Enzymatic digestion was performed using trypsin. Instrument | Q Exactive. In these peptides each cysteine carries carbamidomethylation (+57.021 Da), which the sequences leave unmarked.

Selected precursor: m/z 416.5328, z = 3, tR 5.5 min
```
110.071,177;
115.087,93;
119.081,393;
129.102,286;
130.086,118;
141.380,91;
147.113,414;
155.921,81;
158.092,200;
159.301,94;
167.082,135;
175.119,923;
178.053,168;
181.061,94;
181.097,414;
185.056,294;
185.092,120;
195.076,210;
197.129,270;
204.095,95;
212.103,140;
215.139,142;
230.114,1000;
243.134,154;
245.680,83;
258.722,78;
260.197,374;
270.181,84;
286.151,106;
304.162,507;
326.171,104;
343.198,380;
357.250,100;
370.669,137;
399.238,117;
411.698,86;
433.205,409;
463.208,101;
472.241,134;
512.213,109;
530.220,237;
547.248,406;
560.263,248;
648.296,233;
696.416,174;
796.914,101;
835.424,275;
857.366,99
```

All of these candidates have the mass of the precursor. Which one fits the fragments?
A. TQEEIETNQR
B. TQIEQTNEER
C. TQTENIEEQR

B
Ion matches (b and y): 2 for A, 8 for B and 2 for C.

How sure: 99%
Peak annotations: {"158.092": "y_1-NH3", "175.119": "y_1", "212.103": "b_2-H2O", "215.139": "internal IE-CO", "230.114": "b_2", "243.134": "internal IE", "286.151": "y_2-H2O", "304.162": "y_2", "326.171": "b_3-NH3", "343.198": "b_3", "433.205": "y_3", "472.241": "b_4", "530.220": "y_4-NH3", "547.248": "y_4", "648.296": "y_5"}